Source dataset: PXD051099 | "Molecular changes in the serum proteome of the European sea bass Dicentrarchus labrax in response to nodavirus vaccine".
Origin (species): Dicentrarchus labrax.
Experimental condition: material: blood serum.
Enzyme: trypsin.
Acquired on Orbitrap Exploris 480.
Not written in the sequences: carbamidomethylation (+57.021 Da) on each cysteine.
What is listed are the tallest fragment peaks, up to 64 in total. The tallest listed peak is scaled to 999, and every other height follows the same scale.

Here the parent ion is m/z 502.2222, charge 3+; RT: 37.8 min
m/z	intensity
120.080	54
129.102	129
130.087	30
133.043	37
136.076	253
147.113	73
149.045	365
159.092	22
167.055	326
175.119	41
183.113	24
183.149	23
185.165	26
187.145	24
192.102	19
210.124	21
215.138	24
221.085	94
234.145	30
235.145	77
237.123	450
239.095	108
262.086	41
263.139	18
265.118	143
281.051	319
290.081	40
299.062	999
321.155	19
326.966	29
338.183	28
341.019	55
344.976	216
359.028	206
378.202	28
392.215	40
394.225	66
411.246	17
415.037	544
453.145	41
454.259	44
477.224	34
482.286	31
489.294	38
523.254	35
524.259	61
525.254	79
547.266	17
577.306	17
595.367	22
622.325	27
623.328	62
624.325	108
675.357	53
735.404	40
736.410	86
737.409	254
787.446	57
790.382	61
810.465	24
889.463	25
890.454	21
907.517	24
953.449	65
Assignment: CEYVYN(deam)GEWRK
P(correct): 90%
Modifications: deamidation on N6
Formula: C67H93N17O21S
Calculated monoisotopic mass: 1503.6453 Da
Error: -0.3 ppm
Taxon: Dicentrarchus labrax
Stretches of unproven order: C1-E2, G7-E8, W9-R10
Identified fragments: Imm-Y (136.076), y(1)-18 (129.102), y(1) (147.113), y(7) (953.449), y(6) (790.382), y(5) (675.357), b(3) (453.145), a(2) (262.086), b(2) (290.081), y(3) (489.294), a(1) (133.043), y(7)^2+ (477.224), y(1)-17 (130.087), y(5)^2+ (338.183), Imm-W (159.092)